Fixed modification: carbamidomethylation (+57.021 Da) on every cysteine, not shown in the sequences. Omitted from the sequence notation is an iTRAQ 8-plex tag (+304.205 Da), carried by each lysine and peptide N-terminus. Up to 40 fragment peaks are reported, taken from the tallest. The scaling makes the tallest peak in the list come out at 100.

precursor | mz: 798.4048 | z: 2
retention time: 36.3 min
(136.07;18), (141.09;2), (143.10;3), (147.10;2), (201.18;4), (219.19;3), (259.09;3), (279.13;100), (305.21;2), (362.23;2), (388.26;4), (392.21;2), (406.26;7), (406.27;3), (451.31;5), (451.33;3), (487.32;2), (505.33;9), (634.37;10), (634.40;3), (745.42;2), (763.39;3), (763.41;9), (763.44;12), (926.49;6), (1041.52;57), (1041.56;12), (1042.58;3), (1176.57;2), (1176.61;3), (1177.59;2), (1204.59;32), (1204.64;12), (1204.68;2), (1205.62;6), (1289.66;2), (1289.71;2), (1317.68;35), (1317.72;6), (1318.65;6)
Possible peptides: {"TVEEYDYLPY": "firm"}
Mods: only the fixed ones; Elemental formula: C68[13C]7H106N13[15N]O24; Calculated mass: 1594.7710 Da; Intensity explained: 68%; Cleavages seen: 8 of 9; Source protein: monodehydroascorbate reductase (NADH) (Ahy_A02g005596, A0A445E7N6); Location: 336-345; Species: Arachis hypogaea; Termini: one end was not made by the enzyme
Peak assignments: y2 at 279.13; y3 at 392.21; b1 at 406.26; b2-H2O at 487.32; b2 at 505.33; b3 at 634.37; b4-H2O at 745.42; b4 at 763.41; b5 at 926.49; b6 at 1041.52; a7 at 1176.57; b7 at 1204.59; a8 at 1289.66; b8 at 1317.68

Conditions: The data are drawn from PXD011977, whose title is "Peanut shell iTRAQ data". This sample is of Arachis hypogaea origin. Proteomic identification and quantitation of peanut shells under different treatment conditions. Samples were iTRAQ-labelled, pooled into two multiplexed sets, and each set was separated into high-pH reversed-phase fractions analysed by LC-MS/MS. Sample conditions: run type: fraction series; material: shell; extract: high-pH reversed-phase peptide fraction; itraq channels: mixed treatment conditions. Digestion: trypsin. Acquisition was done on TripleTOF 5600.